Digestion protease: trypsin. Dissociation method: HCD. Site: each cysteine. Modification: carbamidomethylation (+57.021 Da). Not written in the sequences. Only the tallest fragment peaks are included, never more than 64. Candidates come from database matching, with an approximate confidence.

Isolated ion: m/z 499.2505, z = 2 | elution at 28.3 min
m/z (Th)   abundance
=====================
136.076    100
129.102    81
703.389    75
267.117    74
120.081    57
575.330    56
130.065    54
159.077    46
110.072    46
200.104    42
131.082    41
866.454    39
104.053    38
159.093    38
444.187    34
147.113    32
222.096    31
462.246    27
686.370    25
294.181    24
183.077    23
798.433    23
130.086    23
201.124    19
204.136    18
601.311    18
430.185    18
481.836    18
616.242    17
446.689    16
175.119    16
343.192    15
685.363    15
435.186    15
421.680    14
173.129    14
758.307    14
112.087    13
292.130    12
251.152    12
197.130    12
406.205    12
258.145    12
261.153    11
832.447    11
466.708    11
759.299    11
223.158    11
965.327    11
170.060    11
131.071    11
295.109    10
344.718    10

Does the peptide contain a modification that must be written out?
No, there is none to report.

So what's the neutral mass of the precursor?
From (m/z − 1.00728) × 2 we get 996.486 Da.

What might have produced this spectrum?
{"MYQLWTR": "98%"}

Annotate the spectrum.
175.119 y1 | 462.246 y3 | 575.330 y4 | 703.389 y5 | 866.454 y6 | 295.109 b2 | 343.192 y5-H2O 2+ | 267.117 a2 | 104.053 immonium M | 112.087 immonium R-NH3 | 136.076 immonium Y | 159.093 immonium W

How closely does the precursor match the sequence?
Error in ppm: +1.3 (calculated m/z 499.2498).

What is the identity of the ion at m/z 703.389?
mz=703.389; ion=y5; description=the last 5 residues (QLWTR), charge 1+

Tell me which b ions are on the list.
b2.

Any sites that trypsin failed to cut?
Count: 0.